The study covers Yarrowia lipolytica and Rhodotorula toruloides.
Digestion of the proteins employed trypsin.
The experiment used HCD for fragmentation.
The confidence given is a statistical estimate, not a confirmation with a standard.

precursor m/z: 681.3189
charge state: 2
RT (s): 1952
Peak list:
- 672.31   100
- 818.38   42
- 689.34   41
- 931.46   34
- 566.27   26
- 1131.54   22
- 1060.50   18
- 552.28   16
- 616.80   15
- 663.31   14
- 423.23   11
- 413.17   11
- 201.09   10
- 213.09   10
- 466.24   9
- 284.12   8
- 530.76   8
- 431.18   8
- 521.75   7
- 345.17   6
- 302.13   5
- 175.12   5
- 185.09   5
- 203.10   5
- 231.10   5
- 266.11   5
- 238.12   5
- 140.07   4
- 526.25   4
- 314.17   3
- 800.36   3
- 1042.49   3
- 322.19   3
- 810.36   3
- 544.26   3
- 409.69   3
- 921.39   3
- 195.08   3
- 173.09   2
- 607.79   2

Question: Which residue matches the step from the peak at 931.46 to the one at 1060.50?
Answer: The peaks are 129.04 apart, matching glutamate (E) with residue mass 129.04.

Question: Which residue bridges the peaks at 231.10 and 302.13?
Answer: Taking the difference yields 71.03, in agreement with alanine (A), residue mass 71.04.

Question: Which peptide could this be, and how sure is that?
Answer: ETAELEHETFR, probability 99%

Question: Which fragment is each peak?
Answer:
173.09	internal TA
175.12	y1
201.09	internal AE
203.10	a2
213.09	b2-H2O
231.10	b2
284.12	b3-H2O
302.13	b3
314.17	internal AEL
322.19	y2
345.17	y5++
409.69	y6++
413.17	b4-H2O
423.23	y3
431.18	b4
466.24	y7++
521.75	y8-H2O++
526.25	b5-H2O
530.76	y8++
544.26	b5
552.28	y4
566.27	y9++
607.79	y10-H2O++
616.80	y10++
672.31	p-H2O++
689.34	y5
800.36	y6-H2O
810.36	b7
818.38	y6
921.39	b8-H2O
931.46	y7
1042.49	y8-H2O
1060.50	y8
1131.54	y9

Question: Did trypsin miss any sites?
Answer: None were missed.

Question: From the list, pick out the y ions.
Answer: y1, y2, y3, y4, y5, y6, y7, y8, y9 and y10.